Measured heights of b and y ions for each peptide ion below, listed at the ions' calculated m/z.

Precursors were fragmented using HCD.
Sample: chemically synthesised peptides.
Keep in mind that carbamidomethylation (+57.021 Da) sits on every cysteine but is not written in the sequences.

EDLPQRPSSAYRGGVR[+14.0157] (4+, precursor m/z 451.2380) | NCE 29
> 189.13 2 <y(1)>
> 245.08 4 <b(2)>
> 402.25 1 <y(4)>
> 407.23 6 <y(11)³⁺>
> 449.91 18 <y(12)³⁺>
> 482.26 100 <y(13)³⁺>
> 483.76 1 <y(9)²⁺>
> 519.96 14 <y(14)³⁺>
> 532.29 8 <y(10)²⁺>
> 558.30 6 <y(15)³⁺>

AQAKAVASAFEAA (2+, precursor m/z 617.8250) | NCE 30
> 161.09 35 <y(2)>
> 200.10 17 <b(2)>
> 271.14 6 <b(3)>
> 290.13 8 <y(3)>
> 364.21 5 <b(8)²⁺>
> 399.24 4 <b(4)>
> 399.73 29 <b(9)²⁺>
> 437.20 4 <y(4)>
> 470.27 8 <b(5)>
> 473.26 21 <b(10)²⁺>
> 537.78 17 <b(11)²⁺>
> 569.34 17 <b(6)>
> 573.30 3 <b(12)²⁺>
> 640.38 18 <b(7)>
> 727.41 15 <b(8)>
> 798.45 100 <b(9)>
> 945.52 33 <b(10)>
> 1035.55 3 <y(11)>
> 1074.56 14 <b(11)>

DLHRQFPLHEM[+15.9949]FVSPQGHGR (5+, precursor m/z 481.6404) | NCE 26
> 175.12 3 <y(1)>
> 185.10 18 <y(3)²⁺>
> 213.61 14 <y(4)²⁺>
> 229.12 10 <b(2)>
> 232.14 19 <y(2)>
> 261.64 7 <b(4)²⁺>
> 325.67 20 <b(5)²⁺>
> 326.17 65 <y(6)²⁺>
> 366.18 9 <b(3)>
> 369.20 21 <y(3)>
> 369.69 35 <y(7)²⁺>
> 382.21 7 <b(9)³⁺>
> 399.21 24 <b(6)²⁺>
> 419.22 10 <y(8)²⁺>
> 425.22 16 <b(10)³⁺>
> 426.22 100 <y(4)>
> 447.73 6 <b(7)²⁺>
> 466.55 3 <y(12)³⁺>
> 474.23 21 <b(11)³⁺>
> 492.75 16 <y(9)²⁺>
> 504.27 10 <b(8)²⁺>
> 522.28 7 <b(4)>
> 523.25 14 <b(12)³⁺>
> 536.60 26 <y(14)³⁺>
> 554.28 26 <y(5)>
> 556.28 4 <b(13)³⁺>
> 566.27 3 <y(10)²⁺>
> 572.80 14 <b(9)²⁺>
> 585.29 33 <b(14)³⁺>
> 585.62 45 <y(15)³⁺>
> 630.79 3 <y(11)²⁺>
> 637.33 9 <b(10)²⁺>
> 650.34 3 <b(5)>
> 651.33 37 <y(6)>
> 699.32 3 <y(12)²⁺>
> 710.84 19 <b(11)²⁺>
> 738.36 27 <y(7)>
> 784.38 23 <b(12)²⁺>
> 797.41 4 <b(6)>
> 833.91 14 <b(13)²⁺>
> 837.43 3 <y(8)>
> 877.43 11 <b(14)²⁺>
> 877.93 15 <y(15)²⁺>
> 1007.54 10 <b(8)>

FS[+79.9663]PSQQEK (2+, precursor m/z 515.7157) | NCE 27
> 147.11 11 <y(1)>
> 276.16 5 <y(2)>
> 315.07 49 <b(2)>
> 358.68 29 <y(6)²⁺>
> 404.21 6 <y(3)>
> 532.27 6 <y(4)>
> 619.30 26 <y(5)>
> 716.36 100 <y(6)>
> 883.36 8 <y(7)>

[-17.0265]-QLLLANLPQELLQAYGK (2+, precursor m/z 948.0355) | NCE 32
> 147.11 9 <y(1)>
> 204.13 34 <y(2)>
> 225.12 3 <b(2)>
> 338.21 74 <b(3)>
> 367.20 27 <y(3)>
> 438.23 21 <y(4)>
> 451.29 90 <b(4)>
> 522.33 44 <b(5)>
> 566.29 22 <y(5)>
> 573.81 13 <y(10)²⁺>
> 636.37 11 <b(6)>
> 679.38 20 <y(6)>
> 749.46 57 <b(7)>
> 792.46 11 <y(7)>
> 921.50 10 <y(8)>
> 1049.56 6 <y(9)>
> 1146.62 100 <y(10)>
> 1259.70 16 <y(11)>
> 1373.74 13 <y(12)>
> 1444.78 11 <y(13)>

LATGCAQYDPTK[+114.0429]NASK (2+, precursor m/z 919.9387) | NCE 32
> 147.11 3 <y(1)>
> 185.13 13 <b(2)>
> 234.14 9 <y(2)>
> 286.18 4 <b(3)>
> 305.18 8 <y(3)>
> 343.20 2 <b(4)>
> 419.22 19 <y(4)>
> 503.23 5 <b(5)>
> 569.28 2 <y(9)²⁺>
> 574.27 4 <b(6)>
> 661.36 11 <y(5)>
> 702.32 4 <b(7)>
> 748.84 4 <y(12)²⁺>
> 762.41 6 <y(6)>
> 777.35 3 <y(13)²⁺>
> 827.88 3 <y(14)²⁺>
> 859.46 100 <y(7)>
> 863.40 3 <y(15)²⁺>
> 865.39 3 <b(8)>
> 974.49 37 <y(8)>
> 980.41 4 <b(9)>
> 1137.55 38 <y(9)>
> 1265.61 16 <y(10)>
> 1336.65 20 <y(11)>
> 1496.68 4 <y(12)>
> 1553.70 4 <y(13)>

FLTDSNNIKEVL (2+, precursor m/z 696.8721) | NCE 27
> 132.10 18 <y(1)>
> 231.17 17 <y(2)>
> 261.16 81 <b(2)>
> 360.21 3 <y(3)>
> 362.21 17 <b(3)>
> 477.23 8 <b(4)>
> 488.31 37 <y(4)>
> 517.27 2 <b(9)²⁺>
> 564.27 7 <b(5)>
> 566.80 9 <y(10)²⁺>
> 581.79 70 <b(10)²⁺>
> 601.39 8 <y(5)>
> 623.34 4 <y(11)²⁺>
> 631.32 15 <b(11)²⁺>
> 678.31 2 <b(6)>
> 715.43 6 <y(6)>
> 792.35 8 <b(7)>
> 829.48 9 <y(7)>
> 905.44 21 <b(8)>
> 916.51 21 <y(8)>
> 1031.54 29 <y(9)>
> 1033.53 7 <b(9)>
> 1132.58 100 <y(10)>
> 1162.57 54 <b(10)>
> 1245.67 6 <y(11)>
> 1261.64 13 <b(11)>

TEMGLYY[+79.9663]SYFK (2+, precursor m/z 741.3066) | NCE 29
> 147.11 30 <y(1)>
> 231.10 95 <b(2)>
> 294.18 4 <y(2)>
> 362.14 4 <b(3)>
> 419.16 13 <b(4)>
> 457.24 5 <y(3)>
> 475.69 4 <y(6)²⁺>
> 532.23 12 <y(7)²⁺>
> 544.28 15 <y(4)>
> 626.26 17 <y(9)²⁺>
> 787.31 32 <y(5)>
> 950.37 95 <y(6)>
> 1063.45 24 <y(7)>
> 1120.48 100 <y(8)>
> 1251.52 70 <y(9)>

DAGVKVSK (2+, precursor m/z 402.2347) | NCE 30
> 147.11 26 <y(1)>
> 187.07 53 <b(2)>
> 231.16 3 <y(4)²⁺>
> 234.14 31 <y(2)>
> 244.09 33 <b(3)>
> 280.69 6 <y(5)²⁺>
> 309.20 44 <y(6)²⁺>
> 333.21 33 <y(3)>
> 343.16 10 <b(4)>
> 344.72 61 <y(7)²⁺>
> 461.31 43 <y(4)>
> 560.38 13 <y(5)>
> 570.32 10 <b(6)>
> 617.40 100 <y(6)>
> 657.36 6 <b(7)>
> 688.44 6 <y(7)>

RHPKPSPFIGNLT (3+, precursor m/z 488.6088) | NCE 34
> 120.07 69 <y(1)>
> 233.15 11 <y(2)>
> 260.16 8 <b(4)²⁺>
> 294.17 65 <b(2)>
> 308.69 7 <b(5)²⁺>
> 352.20 8 <b(6)²⁺>
> 391.22 6 <b(3)>
> 400.73 2 <b(7)²⁺>
> 474.26 53 <b(8)²⁺>
> 519.32 36 <b(4)>
> 530.81 26 <b(9)²⁺>
> 559.32 28 <b(10)²⁺>
> 616.34 100 <b(11)²⁺>
> 654.36 5 <y(12)²⁺>
> 664.37 3 <y(6)>
> 672.88 7 <b(12)²⁺>
> 703.40 6 <b(6)>
> 800.45 1 <b(7)>
> 947.52 3 <b(8)>
> 1060.61 1 <b(9)>
> 1117.63 2 <b(10)>
> 1231.67 3 <b(11)>

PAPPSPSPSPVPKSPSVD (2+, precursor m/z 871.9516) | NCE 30
> 134.04 2 <y(1)>
> 169.10 74 <b(2)>
> 233.11 9 <y(2)>
> 266.15 31 <b(3)>
> 320.15 4 <y(3)>
> 363.20 3 <b(4)>
> 417.20 82 <y(4)>
> 450.23 14 <b(5)>
> 504.23 27 <y(5)>
> 632.33 3 <y(6)>
> 634.32 8 <b(7)>
> 663.86 6 <b(14)²⁺>
> 712.38 7 <b(15)²⁺>
> 729.38 58 <y(7)>
> 731.37 5 <b(8)>
> 739.38 8 <y(15)²⁺>
> 787.91 100 <y(16)²⁺>
> 805.43 10 <b(17)²⁺>
> 828.45 6 <y(8)>
> 925.50 11 <y(9)>
> 1012.53 3 <y(10)>
> 1014.53 54 <b(11)>
> 1109.58 10 <y(11)>
> 1239.67 12 <b(13)>
> 1293.67 19 <y(13)>
> 1326.71 13 <b(14)>
> 1380.70 4 <y(14)>
> 1477.75 20 <y(15)>
> 1574.81 41 <y(16)>

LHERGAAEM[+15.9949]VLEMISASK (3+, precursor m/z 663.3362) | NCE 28
> 147.11 4 <y(1)>
> 251.15 13 <b(2)>
> 305.18 3 <y(3)>
> 368.20 3 <b(7)²⁺>
> 392.21 12 <y(4)>
> 432.72 16 <b(8)²⁺>
> 505.30 8 <y(5)>
> 506.24 100 <b(9)²⁺>
> 555.77 43 <b(10)²⁺>
> 612.31 10 <b(11)²⁺>
> 636.34 25 <y(6)>
> 664.35 5 <b(6)>
> 676.84 12 <b(12)²⁺>
> 765.38 42 <y(7)>
> 864.43 11 <b(8)>
> 869.43 15 <y(16)²⁺>
> 878.47 41 <y(8)>
> 977.53 11 <y(9)>
> 1011.47 3 <b(9)>
> 1110.54 4 <b(10)>
> 1124.57 3 <y(10)>

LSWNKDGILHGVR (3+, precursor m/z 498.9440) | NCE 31
> 175.12 26 <y(1)>
> 201.12 30 <b(2)>
> 234.64 61 <y(4)²⁺>
> 274.19 5 <y(2)>
> 291.18 27 <y(5)²⁺>
> 331.21 66 <y(3)>
> 376.23 21 <y(7)²⁺>
> 387.20 4 <b(3)>
> 401.20 2 <b(7)²⁺>
> 433.75 13 <y(8)²⁺>
> 468.27 100 <y(4)>
> 497.79 43 <y(9)²⁺>
> 501.25 4 <b(4)>
> 514.28 2 <b(9)²⁺>
> 554.81 67 <y(10)²⁺>
> 581.35 52 <y(5)>
> 582.81 3 <b(10)²⁺>
> 611.32 2 <b(11)²⁺>
> 629.34 3 <b(5)>
> 647.85 54 <y(11)²⁺>
> 660.86 1 <b(12)²⁺>
> 691.37 95 <y(12)²⁺>
> 694.44 4 <y(6)>
> 744.37 6 <b(6)>
> 751.46 29 <y(7)>
> 801.39 16 <b(7)>
> 866.48 39 <y(8)>
> 914.47 17 <b(8)>
> 994.58 9 <y(9)>
> 1027.56 6 <b(9)>
> 1108.62 7 <y(10)>

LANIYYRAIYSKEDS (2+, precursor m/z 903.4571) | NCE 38
> 106.05 10 <y(1)>
> 185.13 63 <b(2)>
> 221.08 6 <y(2)>
> 299.17 100 <b(3)>
> 412.26 13 <b(4)>
> 478.21 15 <y(4)>
> 565.25 9 <y(5)>
> 575.32 4 <b(5)>
> 728.31 3 <y(6)>
> 793.42 7 <b(13)²⁺>
> 894.48 24 <b(7)>
> 965.52 20 <b(8)>
> 1068.53 7 <y(9)>
> 1078.60 15 <b(9)>
> 1231.60 9 <y(10)>
> 1241.67 12 <b(10)>
> 1328.70 8 <b(11)>
> 1394.66 15 <y(11)>
> 1456.79 6 <b(12)>
> 1507.74 5 <y(12)>
> 1621.79 3 <y(13)>